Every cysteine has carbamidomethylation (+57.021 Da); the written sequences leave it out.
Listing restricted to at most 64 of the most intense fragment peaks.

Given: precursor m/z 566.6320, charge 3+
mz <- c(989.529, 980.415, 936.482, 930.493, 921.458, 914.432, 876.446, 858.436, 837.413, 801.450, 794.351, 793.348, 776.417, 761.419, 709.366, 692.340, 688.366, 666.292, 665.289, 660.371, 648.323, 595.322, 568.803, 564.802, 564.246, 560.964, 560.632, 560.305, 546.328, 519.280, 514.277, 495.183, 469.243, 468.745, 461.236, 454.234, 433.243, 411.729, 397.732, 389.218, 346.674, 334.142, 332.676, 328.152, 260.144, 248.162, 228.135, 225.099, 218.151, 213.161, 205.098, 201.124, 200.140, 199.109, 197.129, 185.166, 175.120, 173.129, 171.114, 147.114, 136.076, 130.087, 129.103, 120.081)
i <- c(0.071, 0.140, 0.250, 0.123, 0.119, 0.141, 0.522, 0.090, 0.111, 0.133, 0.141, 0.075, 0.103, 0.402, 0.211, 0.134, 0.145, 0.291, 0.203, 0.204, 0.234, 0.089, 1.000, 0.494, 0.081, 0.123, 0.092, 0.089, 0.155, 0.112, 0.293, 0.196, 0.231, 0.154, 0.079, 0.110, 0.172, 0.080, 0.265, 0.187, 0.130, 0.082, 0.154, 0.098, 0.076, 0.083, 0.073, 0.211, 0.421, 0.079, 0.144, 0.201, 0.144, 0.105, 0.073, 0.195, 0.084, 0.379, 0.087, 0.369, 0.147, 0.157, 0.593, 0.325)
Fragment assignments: {"147.114": "y1", "248.162": "y2", "433.243": "y4", "546.328": "y5", "660.371": "y6", "761.419": "y7", "876.446": "y8", "989.529": "y9", "225.099": "b2", "595.322": "b5", "709.366": "b6", "411.729": "b7^2", "469.243": "b8^2", "129.103": "y1-H2O", "130.087": "y1-NH3", "858.436": "y8-H2O", "692.340": "b6-NH3", "346.674": "b6-NH3^2", "560.632": "parent-H2O^3", "560.964": "parent-NH3^3"}
Matches:
* SHKELNIDTNINATK | 99%
Formula: C71H120N22O26
Theoretical neutral mass: 1696.8744 Da
Mass error: -0.1 ppm

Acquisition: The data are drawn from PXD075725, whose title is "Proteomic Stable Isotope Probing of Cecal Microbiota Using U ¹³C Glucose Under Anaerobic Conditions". Experimental condition: organism: mouse cecal microbiota; treatment: 100% U-13C glucose labelling; medium: deoxygenated M9 medium with 0.3 g/L sodium thioglycolate; setting: anaerobic incubation. Enzyme: trypsin. The peptide ions were fragmented by HCD; the mass spectrometer was Orbitrap Fusion Lumos.